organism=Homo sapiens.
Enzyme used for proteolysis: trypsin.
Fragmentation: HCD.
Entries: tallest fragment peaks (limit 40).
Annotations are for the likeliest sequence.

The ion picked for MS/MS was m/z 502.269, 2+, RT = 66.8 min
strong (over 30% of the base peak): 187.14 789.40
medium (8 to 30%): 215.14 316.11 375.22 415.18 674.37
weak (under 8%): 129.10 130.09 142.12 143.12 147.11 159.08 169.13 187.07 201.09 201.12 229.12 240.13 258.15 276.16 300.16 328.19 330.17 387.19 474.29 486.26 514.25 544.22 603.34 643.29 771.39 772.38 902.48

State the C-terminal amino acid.
Lysine [K].

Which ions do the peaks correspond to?
129.10: y1-H2O, 130.09: y1-NH3, 147.11: y1, 159.08: int DA-CO, 187.07: int DA, 187.14: a2, 201.09: int AE, 201.12: int LD-CO, 215.14: b2, 229.12: int LD, 258.15: y2-H2O, 276.16: y2, 300.16: int LDA, 316.11: int DAE, 328.19: int EVV, 330.17: b3, 375.22: y3, 415.18: int DAEV, 474.29: y4, 603.34: y5, 674.37: y6, 771.39: y7-H2O, 772.38: y7-NH3, 789.40: y7, 902.48: y8

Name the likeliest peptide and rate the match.
TLDAEVVEK
ID confidence: 0.99